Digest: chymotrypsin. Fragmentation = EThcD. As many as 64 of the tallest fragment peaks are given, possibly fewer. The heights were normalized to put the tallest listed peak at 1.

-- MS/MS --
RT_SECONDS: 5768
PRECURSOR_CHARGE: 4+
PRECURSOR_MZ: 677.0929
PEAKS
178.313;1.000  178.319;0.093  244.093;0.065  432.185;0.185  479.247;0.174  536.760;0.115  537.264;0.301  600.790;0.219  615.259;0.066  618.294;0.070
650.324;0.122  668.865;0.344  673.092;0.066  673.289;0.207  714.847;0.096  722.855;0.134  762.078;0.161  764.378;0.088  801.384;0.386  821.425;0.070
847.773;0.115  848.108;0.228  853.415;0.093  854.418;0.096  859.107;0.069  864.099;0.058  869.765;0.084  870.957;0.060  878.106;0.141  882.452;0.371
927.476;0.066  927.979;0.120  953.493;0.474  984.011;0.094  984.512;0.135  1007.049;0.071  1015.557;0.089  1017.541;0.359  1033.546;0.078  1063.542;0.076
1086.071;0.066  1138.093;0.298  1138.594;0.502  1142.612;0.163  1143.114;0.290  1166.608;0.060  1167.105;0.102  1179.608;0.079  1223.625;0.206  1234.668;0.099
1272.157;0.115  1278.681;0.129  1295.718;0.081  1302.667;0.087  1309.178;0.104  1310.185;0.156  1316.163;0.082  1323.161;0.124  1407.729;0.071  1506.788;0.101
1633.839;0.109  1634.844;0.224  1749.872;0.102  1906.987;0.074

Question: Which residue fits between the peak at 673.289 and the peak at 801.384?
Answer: With a residue mass of 128.095, lysine (K) matches the gap of 128.095.

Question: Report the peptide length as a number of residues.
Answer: Length: 23 residues.

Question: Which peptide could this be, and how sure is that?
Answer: DQNGNPLPNVIVEVQDRKHIC[Carbamidomethyl]PY 0.99

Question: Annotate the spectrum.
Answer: 244.09 b2, 432.19 c4, 479.25 z7++, 536.76 z8++, 600.79 z9++, 650.32 z10++, 673.29 z5, 714.85 z11++, 722.86 y11++, 762.08 c20+++, 764.38 z12++, 801.38 z6, 821.43 y21+++, 847.77 c22+++, 848.11 c22+++ isotope, 853.42 c8, 854.42 c8 isotope, 927.48 z15++, 927.98 z15++ isotope, 953.49 c17++, 984.01 y16++, 984.51 y16++ isotope, 1017.54 c18++, 1086.07 c19++, 1138.09 z19++, 1138.59 z19++ isotope, 1142.61 c20++, 1143.11 c20++ isotope, 1166.61 z20++, 1167.11 z20++ isotope, 1179.61 c11, 1223.63 z21++, 1278.68 c12, 1407.73 c13, 1506.79 c14, 1633.84 c15-H, 1634.84 c15, 1749.87 c16

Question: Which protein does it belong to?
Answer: Carboxypeptidase M (CPM, P14384), residues 321 to 343.